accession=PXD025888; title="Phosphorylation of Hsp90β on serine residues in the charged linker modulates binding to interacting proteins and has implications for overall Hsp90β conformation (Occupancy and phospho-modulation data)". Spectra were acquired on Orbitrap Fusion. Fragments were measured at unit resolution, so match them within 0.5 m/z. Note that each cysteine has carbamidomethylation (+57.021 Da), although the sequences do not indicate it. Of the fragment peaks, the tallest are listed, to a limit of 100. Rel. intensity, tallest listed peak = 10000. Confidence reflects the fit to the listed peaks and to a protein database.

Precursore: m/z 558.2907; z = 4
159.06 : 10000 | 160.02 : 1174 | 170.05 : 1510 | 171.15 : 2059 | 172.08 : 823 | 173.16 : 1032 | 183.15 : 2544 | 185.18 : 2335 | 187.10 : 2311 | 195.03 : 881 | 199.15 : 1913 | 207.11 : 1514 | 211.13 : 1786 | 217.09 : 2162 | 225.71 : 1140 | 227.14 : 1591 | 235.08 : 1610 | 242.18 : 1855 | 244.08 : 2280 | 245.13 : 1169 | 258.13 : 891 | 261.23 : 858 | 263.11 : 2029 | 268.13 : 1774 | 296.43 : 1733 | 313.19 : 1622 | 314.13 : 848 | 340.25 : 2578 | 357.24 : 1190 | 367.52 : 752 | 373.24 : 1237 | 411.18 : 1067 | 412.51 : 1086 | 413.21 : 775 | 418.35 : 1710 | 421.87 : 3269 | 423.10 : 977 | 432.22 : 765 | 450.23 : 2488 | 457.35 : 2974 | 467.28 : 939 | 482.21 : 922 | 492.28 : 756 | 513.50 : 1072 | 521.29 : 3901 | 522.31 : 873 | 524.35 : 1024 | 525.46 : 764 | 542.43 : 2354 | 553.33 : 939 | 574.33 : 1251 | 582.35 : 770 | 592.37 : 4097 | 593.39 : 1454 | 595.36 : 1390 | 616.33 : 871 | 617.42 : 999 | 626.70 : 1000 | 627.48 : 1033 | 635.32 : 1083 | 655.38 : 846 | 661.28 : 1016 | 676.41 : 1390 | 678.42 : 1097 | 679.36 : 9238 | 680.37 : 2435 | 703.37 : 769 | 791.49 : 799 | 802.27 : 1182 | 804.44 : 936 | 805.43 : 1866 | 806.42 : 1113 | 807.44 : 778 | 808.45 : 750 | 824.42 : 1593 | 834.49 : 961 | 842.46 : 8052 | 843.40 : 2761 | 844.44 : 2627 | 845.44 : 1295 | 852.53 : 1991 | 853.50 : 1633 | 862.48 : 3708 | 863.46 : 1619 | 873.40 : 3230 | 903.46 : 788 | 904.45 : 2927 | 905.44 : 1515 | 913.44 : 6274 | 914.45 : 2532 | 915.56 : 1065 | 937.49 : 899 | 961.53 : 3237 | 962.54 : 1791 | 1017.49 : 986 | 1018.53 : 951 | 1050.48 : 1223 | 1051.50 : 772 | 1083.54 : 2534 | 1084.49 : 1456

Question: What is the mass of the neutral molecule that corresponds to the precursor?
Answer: The value is 2229.134 Da, the product of (m/z − 1.00728) and 4.

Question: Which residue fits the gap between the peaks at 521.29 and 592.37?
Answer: For a gap of 71.08, the match is alanine (A), with residue mass 71.04.

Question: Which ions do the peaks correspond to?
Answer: 185.18 [y1 +R[Label:13C(6)15N(4)]] | 313.19 [y2 +Q] | 450.23 [y3 +H] | 521.29 [y4 +A] | 592.37 [y5 +A] | 679.36 [y6 +S] | 842.46 [y7 +Y] | 421.87 [y7^2+] | 913.44 [y8 +A] | 1083.54 [y10 +GL] | 542.43 [y10^2+] | 635.32 [y11^2+ +W] | 268.13 [b3 +GPL] | 676.41 [b7] | 791.49 [b8 +D] | 862.48 [b9 +A] | 961.53 [b10 +V] | 824.42 [y7-18] | 834.49 [a9] | 574.33 [b11^2+ or y5-18] | 159.06 [W immonium] | 522.31 [y4 iso1] | 593.39 [y5 iso1] | 680.37 [y6 iso1] | 843.40 [y7 iso1] | 863.46 [b9 iso1] | 914.45 [y8 iso1] | 962.54 [b10 iso1] | 1084.49 [y10 iso1]

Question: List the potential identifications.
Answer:
  GPLLGHTDAVWGLAYSAAHQR[Label:13C(6)15N(4)]: 99%

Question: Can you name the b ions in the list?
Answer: b3, b7, b8, b9 and b10.

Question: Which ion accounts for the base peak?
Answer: The m/z 159.06 peak is W immonium, meaning the immonium ion of tryptophan.

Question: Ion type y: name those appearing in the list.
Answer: y1, y2, y3, y4, y5, y6, y7, y8, y10 and y11.